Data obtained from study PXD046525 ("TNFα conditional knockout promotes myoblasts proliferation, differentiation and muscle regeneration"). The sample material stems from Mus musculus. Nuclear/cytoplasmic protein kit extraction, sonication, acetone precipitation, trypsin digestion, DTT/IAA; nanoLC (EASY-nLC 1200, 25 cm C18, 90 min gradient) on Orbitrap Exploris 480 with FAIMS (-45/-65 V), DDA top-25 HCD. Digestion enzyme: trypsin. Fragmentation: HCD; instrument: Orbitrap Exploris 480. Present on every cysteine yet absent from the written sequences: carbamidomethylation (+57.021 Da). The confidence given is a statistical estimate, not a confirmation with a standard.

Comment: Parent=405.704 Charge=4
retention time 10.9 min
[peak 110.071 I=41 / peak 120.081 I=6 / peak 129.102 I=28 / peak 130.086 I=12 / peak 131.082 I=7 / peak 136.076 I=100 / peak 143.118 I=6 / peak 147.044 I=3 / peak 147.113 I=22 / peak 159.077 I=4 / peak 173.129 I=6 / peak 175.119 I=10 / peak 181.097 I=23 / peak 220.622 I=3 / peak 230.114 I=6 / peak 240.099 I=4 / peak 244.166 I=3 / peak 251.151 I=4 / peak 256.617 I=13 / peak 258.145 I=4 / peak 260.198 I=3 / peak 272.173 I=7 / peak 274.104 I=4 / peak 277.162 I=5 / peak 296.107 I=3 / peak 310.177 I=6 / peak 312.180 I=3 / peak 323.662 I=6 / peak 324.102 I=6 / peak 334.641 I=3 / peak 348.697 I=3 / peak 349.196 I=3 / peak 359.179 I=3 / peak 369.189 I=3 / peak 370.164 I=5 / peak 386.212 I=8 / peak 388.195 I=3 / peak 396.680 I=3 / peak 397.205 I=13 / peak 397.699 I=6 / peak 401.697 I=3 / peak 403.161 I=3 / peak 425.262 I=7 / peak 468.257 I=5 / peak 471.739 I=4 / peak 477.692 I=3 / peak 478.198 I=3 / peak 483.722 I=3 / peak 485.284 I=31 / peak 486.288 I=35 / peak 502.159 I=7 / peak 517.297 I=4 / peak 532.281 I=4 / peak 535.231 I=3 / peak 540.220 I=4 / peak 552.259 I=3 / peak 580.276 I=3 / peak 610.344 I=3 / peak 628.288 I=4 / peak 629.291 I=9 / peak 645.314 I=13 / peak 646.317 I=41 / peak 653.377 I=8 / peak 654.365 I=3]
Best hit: QE[Dehydrated]YHQAVQHLEQK
Confidence: very likely, 85%
Mods: dehydration on E2; Chemical formula: C71H106N22O22; Share of listed intensity explained: 41%; Backbone bonds with an ion: 8 of 12; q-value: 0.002; From protein: Nucleobindin-2 (Nucb2, P81117); Location: 387-399; Residues whose order the peaks leave open: Q1-E2, V7-Q8, L10-Q12
Identified fragments:
[peak 110.071 I=41 = imm H / peak 120.081 I=6 = ? / peak 129.102 I=28 = y1-H2O / peak 130.086 I=12 = y1-NH3 / peak 131.082 I=7 = ? / peak 136.076 I=100 = imm Y / peak 143.118 I=6 = ? / peak 147.044 I=3 = ? / peak 147.113 I=22 = y1 / peak 159.077 I=4 = ? / peak 173.129 I=6 = ? / peak 175.119 I=10 = ? / peak 181.097 I=23 = ? / peak 220.622 I=3 = ? / peak 230.114 I=6 = ? / peak 240.099 I=4 = b2 / peak 244.166 I=3 = ? / peak 251.151 I=4 = ? / peak 256.617 I=13 = ? / peak 258.145 I=4 = y2-NH3 / peak 260.198 I=3 = ? / peak 272.173 I=7 = ? / peak 274.104 I=4 = ? / peak 277.162 I=5 = ? / peak 296.107 I=3 = ? / peak 310.177 I=6 = ? / peak 312.180 I=3 = ? / peak 323.662 I=6 = ? / peak 324.102 I=6 = ? / peak 334.641 I=3 = b5^2 / peak 348.697 I=3 = ? / peak 349.196 I=3 = ? / peak 359.179 I=3 = ? / peak 369.189 I=3 = ? / peak 370.164 I=5 = b6^2 / peak 386.212 I=8 = ? / peak 388.195 I=3 = ? / peak 396.680 I=3 = ? / peak 397.205 I=13 = ? / peak 397.699 I=6 = ? / peak 401.697 I=3 = ? / peak 403.161 I=3 = b3 / peak 425.262 I=7 = ? / peak 468.257 I=5 = y8-NH3^2 / peak 471.739 I=4 = ? / peak 477.692 I=3 = ? / peak 478.198 I=3 = ? / peak 483.722 I=3 = b8^2 / peak 485.284 I=31 = ? / peak 486.288 I=35 = ? / peak 502.159 I=7 = ? / peak 517.297 I=4 = y4 / peak 532.281 I=4 = y9-NH3^2 / peak 535.231 I=3 = ? / peak 540.220 I=4 = b4 / peak 552.259 I=3 = b9^2 / peak 580.276 I=3 = ? / peak 610.344 I=3 = ? / peak 628.288 I=4 = ? / peak 629.291 I=9 = ? / peak 645.314 I=13 = ? / peak 646.317 I=41 = ? / peak 653.377 I=8 = ? / peak 654.365 I=3 = y5]